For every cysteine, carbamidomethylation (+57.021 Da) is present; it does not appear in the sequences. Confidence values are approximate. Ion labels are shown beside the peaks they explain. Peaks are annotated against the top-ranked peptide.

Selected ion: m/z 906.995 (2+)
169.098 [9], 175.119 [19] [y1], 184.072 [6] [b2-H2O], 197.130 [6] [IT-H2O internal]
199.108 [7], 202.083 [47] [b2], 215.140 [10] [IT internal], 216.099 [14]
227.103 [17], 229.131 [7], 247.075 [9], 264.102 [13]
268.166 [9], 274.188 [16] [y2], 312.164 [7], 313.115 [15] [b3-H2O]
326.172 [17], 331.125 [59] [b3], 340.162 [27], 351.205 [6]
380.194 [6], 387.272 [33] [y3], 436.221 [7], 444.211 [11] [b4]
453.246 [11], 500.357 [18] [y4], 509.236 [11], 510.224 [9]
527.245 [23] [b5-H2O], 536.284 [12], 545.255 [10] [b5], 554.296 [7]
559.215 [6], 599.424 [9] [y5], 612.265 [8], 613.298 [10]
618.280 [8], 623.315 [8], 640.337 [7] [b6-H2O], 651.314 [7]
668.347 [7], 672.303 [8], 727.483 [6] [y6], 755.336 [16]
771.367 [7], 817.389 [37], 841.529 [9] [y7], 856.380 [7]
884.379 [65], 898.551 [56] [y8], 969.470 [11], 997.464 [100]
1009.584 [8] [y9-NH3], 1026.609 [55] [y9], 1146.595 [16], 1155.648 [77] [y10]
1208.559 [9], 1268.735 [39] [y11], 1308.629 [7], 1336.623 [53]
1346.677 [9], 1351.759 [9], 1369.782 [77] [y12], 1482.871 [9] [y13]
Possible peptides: {"NSEITLEQGNQVIIVR": "99%"}
Mods: none | Chemical formula: C77H133N23O27 | Bonds covered: 14 of 15 | Protein match: dihydroxy-acid dehydratase (SMACR_02039, A0A8S8ZSF6) | Measured neutral mass: 1811.975 Da

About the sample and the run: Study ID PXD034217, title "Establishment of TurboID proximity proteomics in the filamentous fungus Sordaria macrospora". Organism: Sordaria macrospora. Sample details: material: mycelium; medium: Sordaria Westergaard's medium with 50 nM biotin and 40 mg/L arginine; time: 4 days growth; treatment: biotin boost 10 µM, 30 min; extract: biotin affinity purification (Strep-Tactin). The peptides result from digestion with trypsin. What were the spectra measured on? Q Exactive HF. Where isotope peaks gave a fragment's charge, it was converted to its singly charged m/z.